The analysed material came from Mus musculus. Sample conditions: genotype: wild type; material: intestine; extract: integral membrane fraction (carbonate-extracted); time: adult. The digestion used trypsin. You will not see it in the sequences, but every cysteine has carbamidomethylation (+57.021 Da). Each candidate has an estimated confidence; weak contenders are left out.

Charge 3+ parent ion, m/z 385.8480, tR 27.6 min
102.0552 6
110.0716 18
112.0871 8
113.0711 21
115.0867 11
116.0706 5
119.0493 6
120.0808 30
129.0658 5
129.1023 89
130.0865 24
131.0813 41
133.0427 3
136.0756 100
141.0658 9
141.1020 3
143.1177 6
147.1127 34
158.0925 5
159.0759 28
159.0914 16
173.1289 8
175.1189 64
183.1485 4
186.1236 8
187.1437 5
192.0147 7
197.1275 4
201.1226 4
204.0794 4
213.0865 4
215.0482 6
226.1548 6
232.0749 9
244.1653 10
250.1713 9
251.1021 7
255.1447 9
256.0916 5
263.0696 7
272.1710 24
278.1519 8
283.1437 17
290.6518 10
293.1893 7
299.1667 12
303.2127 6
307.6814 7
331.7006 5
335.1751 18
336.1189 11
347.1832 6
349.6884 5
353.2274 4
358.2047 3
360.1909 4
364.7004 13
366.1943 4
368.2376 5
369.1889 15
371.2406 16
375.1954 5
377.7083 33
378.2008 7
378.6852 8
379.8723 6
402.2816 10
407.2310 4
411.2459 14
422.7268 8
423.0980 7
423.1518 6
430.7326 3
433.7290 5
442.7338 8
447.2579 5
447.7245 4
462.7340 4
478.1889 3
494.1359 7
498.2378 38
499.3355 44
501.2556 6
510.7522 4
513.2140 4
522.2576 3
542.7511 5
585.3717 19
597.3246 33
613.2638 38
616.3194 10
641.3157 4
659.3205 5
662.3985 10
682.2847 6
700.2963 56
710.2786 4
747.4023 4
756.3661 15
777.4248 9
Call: ACM[Oxidation]DYPVRK, firm, 99%
Modified residues: oxidation on M3; Formula: C48H78N14O15S2; Calculated monoisotopic mass: 1154.5213 Da; Mass error: +0.8 ppm; Explained intensity: 31%; Bond coverage: 8 of 8; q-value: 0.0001; Protein match: Pituitary tumor-transforming gene 1 protein-interacting protein (Pttg1ip, Q8R143); Location: 62-70; Precursor neutral mass: 1154.522 Da; Order not shown by the fragments: none
Interpreted peaks: 147.1127 [y1]; 303.2127 [y2]; 402.2816 [y3]; 499.3355 [y4]; 250.1713 [y4++]; 662.3985 [y5]; 331.7006 [y5++]; 777.4248 [y6]; 462.7340 [y7++]; 542.7511 [y8++]; 232.0749 [b2]; 494.1359 [b4]; 129.1023 [y1-H2O]; 130.0865 [y1-NH3]; 430.7326 [y7-CH4SO++]; 510.7522 [y8-CH4SO++]; 204.0794 [a2]; 353.2274 [int. PVR]; 360.1909 [int. YPV]; 423.0980 [int. CM[Oxidation]D]; 112.0871 [immonium R-NH3]; 133.0427 [immonium C(cam)]; 136.0756 [immonium Y]
Further peaks fit a co-eluting peptide: ASDYGMK, 2+, precursor 386.17. Ions: 159.0759 [b2]; 278.1519 [y2]; 335.1751 [y3]; 498.2378 [y4]; 613.2638 [y5]; 700.2963 [y6]